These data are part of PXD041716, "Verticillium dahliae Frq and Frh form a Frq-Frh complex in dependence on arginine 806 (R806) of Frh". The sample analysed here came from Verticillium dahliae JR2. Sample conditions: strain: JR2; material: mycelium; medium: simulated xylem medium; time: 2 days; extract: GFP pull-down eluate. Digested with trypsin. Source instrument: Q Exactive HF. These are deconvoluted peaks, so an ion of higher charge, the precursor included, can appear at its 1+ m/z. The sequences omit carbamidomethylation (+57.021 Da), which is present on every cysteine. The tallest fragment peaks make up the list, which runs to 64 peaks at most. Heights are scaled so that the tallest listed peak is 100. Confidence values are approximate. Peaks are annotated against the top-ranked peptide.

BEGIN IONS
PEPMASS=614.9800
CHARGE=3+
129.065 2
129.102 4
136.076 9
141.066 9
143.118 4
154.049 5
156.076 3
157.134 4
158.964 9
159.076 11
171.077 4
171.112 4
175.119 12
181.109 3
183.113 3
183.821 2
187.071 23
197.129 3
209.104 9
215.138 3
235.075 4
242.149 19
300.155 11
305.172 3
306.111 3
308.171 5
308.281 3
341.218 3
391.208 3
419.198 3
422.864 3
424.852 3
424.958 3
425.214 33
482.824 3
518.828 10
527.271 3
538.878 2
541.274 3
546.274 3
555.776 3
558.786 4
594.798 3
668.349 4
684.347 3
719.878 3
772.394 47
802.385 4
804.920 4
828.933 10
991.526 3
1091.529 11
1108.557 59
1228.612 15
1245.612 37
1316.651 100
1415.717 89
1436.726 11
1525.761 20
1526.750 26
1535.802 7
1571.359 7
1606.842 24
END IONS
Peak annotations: 175.119 (y1 +R) | 425.214 (y3 +SY) | 1108.557 (y9) | 1245.612 (y10 +H) | 1316.651 (y11 +A) | 1415.717 (y12 +V) | 772.394 (y13^2 +Q) | 828.933 (y14^2 +I) | 187.071 (b2 +GE) | 300.155 (b3 +I) | 1091.529 (y9-NH3) | 1525.761 (y13-H2O) | 1526.750 (y13-NH3) | 159.076 (a2) | 143.118 (internal-VA-CO) | 171.112 (internal-VA) | 181.109 (internal-AH-CO) | 209.104 (internal-AH) | 242.149 (internal-IQ) | 308.171 (internal-VAH) | 341.218 (internal-IQV) | 684.347 (internal-PAFRPD) | 136.076 (Imm-Y)
Call: GEIQVAHPAFRPDSYR
Certainty: very strong, 99%
Modifications: none
Chemical formula: C82H123N25O24
Monoisotopic mass: 1841.9173 Da
Error: +0.5 ppm
Share of listed intensity explained: 74%
Cleavages seen: 8 of 15
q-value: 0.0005
Observed mass: 1841.918 Da
Order taken from the database: G1-E2, P8-D13, S14-Y15